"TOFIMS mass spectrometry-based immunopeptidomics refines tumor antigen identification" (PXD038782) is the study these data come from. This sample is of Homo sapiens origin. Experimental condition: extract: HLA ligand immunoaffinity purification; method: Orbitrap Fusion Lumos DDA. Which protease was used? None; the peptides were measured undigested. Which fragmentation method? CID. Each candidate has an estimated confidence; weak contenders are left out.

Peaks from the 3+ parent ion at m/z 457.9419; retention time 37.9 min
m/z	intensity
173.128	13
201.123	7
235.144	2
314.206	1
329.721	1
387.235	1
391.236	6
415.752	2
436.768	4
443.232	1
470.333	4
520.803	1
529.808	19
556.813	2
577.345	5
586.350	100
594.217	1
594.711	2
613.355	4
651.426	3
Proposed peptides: {"SIIWVDRNLKK": 0.99}
Molecular formula: C63H106N18O16
Calculated mass: 1370.8034 Da
Error: +0.3 ppm
Intensity explained: 90%
Cleavages seen: 6 of 10
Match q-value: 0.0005
Observed mass: 1370.804 Da
Residues the ladder does not order: S1-I2, R7-K10
Peak identities:
m/z 173.13: a2
m/z 201.12: b2
m/z 314.21: b3
m/z 329.72: y5(2+)
m/z 387.24: y6(2+)
m/z 391.24: y9(3+)
m/z 436.77: y7(2+)
m/z 520.80: y8-H2O(2+)
m/z 529.81: y8(2+)
m/z 577.35: y9-H2O(2+)
m/z 586.35: y9(2+)
m/z 613.36: b10(2+)